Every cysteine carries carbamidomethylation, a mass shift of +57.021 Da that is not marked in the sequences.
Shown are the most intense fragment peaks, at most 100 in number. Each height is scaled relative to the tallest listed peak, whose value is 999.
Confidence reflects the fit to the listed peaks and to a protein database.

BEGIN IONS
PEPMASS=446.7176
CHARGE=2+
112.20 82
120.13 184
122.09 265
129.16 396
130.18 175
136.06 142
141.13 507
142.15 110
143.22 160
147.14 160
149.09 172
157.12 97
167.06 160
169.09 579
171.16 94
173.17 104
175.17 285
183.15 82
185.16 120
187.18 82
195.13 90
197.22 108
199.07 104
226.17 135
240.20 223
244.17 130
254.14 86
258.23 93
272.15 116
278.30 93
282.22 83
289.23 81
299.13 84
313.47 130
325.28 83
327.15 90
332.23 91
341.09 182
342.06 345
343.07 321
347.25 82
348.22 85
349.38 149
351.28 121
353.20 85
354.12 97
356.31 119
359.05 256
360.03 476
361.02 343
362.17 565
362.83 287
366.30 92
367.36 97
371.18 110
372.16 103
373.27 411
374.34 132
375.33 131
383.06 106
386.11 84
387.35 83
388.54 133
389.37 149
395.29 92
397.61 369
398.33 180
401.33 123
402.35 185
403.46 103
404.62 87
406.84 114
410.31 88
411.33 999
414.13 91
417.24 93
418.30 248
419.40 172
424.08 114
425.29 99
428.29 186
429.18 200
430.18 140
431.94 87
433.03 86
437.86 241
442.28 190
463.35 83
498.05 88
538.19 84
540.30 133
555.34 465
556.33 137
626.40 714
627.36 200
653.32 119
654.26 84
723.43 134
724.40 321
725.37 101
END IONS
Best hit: APAT(ph)PVTR
Conf.: 50%
Also possible: APATPVT(ph)R (50%)
The doubt is over which residue is modified.
Protein: Nascent polypeptide-associated complex subunit alpha, muscle-specific form (NACA, E9PAV3) | Taxon: Homo sapiens | Observed mass: 891.421 Da
Fragment matches, taking the likeliest candidate: {"141.13": "a2", "169.09": "b2", "175.17": "y1", "240.20": "b3", "397.61": "p-H3PO4^2", "411.33": "y7^2", "437.86": "p-H2O^2", "555.34": "y5-H3PO4", "556.33": "y5-H3PO4+i", "626.40": "y6-H3PO4", "627.36": "y6-H3PO4+i", "653.32": "y5", "723.43": "y7-H3PO4", "724.40": "y6", "725.37": "y6+i"}

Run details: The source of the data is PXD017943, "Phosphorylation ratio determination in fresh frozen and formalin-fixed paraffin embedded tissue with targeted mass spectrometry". Taxonomy: Homo sapiens. The measurements were made on Orbitrap Fusion Lumos. The fragment scans are low resolution (about ±0.5 m/z).